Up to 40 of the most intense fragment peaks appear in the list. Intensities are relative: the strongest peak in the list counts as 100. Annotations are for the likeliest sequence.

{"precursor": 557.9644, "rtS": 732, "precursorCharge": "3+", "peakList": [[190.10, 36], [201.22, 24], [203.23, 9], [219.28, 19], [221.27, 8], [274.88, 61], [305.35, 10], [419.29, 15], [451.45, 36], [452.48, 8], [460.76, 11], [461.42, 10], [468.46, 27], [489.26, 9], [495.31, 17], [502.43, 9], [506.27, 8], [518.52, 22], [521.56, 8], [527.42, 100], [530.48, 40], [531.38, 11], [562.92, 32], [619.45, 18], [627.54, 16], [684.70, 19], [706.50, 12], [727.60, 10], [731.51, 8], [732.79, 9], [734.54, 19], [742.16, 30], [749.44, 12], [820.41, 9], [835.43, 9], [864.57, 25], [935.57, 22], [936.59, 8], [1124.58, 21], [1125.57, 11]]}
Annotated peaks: 451.45 -> y1+; 274.88 -> y2++; 619.45 -> y3+; 734.54 -> y4+; 627.54 -> y6++; 742.16 -> y8++; 495.31 -> y8+++; 190.10 -> b1+; 419.29 -> b3+; 506.27 -> b4+; 527.42 -> b6++; 1124.58 -> b7+; 562.92 -> b7++; 530.48 -> y2-H2O+; 460.76 -> b5-H2O++; 518.52 -> b6-H2O++; 452.48 -> y1+ iso1; 1125.57 -> b7+ iso1
Peptide call: [+42.0106]-M[+15.9949]NDSK[+304.2054]DAPK[+304.2054]
Confidence: high
Monoisotopic mass: 1670.8759 Da | Error: -2.7 ppm | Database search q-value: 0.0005 | Precursor neutral mass: 1670.871 Da

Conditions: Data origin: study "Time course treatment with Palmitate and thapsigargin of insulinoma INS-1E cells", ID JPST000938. Organism: Rattus rattus. Experimental condition: material: INS-1E insulinoma cells; strain: INS-1E. Protein cleavage by trypsin. Mass spectrometer: LTQ Orbitrap Velos. Fragmentation method: CID. The fragment scans are low resolution (about ±0.5 m/z).